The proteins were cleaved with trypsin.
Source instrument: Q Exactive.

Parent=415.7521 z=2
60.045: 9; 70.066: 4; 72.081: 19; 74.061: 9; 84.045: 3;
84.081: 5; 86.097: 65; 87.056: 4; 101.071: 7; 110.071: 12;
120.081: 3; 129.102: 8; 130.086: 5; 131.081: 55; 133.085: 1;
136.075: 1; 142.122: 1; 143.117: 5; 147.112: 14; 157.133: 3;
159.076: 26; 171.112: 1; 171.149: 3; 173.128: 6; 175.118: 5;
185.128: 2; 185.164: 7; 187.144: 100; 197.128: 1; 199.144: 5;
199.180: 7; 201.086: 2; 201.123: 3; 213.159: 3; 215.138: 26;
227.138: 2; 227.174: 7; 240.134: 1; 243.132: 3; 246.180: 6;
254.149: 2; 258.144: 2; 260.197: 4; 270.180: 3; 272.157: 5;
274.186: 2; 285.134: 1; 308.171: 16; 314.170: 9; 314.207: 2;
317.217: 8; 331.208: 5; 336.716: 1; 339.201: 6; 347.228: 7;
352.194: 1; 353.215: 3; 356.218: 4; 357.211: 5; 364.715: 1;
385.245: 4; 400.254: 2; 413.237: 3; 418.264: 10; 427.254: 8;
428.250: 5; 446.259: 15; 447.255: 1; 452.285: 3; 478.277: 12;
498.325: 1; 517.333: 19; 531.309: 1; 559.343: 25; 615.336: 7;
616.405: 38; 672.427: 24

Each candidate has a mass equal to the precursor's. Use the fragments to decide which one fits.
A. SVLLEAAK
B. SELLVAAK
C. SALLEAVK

C, SALLEAVK.

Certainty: 0.99
Fragment ions:
  86.097 imm L/I
  131.081 a2
  159.076 b2
  559.343 y5
  672.427 y6
  72.081 imm V
  446.259 y4
  147.112 y1
  60.045 a1
  314.170 internal LEA
  317.217 y3
  129.102 y1-H2O
  427.254 internal ALLE
  199.180 internal LL-CO
  227.174 internal LL
  246.180 y2
  272.157 b3
  84.081 imm K-NH3
  130.086 y1-NH3
  143.117 internal AV-CO
  428.250 y4-H2O
  356.218 internal LLE
  385.245 b4
  413.237 internal LEAV
  157.133 internal AL-CO
  84.045 imm E-H2O
  243.132 internal LE
  201.086 internal EA
  254.149 b3-H2O
  185.128 internal AL
  171.112 internal AV
  336.716 y6 2+
Probable second peptide in the scan: TLHFGVR (2+), giving y1 175.118, b2 215.138, y2 274.186, y3 331.208, b3 352.194, y4 478.277, y5 615.336